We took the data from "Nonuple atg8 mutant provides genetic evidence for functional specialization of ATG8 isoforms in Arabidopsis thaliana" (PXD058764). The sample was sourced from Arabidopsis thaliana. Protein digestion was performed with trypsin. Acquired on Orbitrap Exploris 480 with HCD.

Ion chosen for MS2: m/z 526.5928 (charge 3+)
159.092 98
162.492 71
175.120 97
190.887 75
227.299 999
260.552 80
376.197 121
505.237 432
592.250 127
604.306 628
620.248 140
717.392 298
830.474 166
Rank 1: LEDC(+45.99)LQLLVESNR
P(correct): 99%
PTMs: methylthio (MMTS) blocking on C4; Cleavages seen: 7 of 12; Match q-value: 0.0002; Measured neutral mass: 1576.757 Da; Residues the ladder does not order: L1-L5, S11-N12
Fragment assignments: {"y1": 175.120, "y3": 376.197, "y4": 505.237, "a5": 592.250, "y5": 604.306, "b5": 620.248, "y6": 717.392, "y7": 830.474}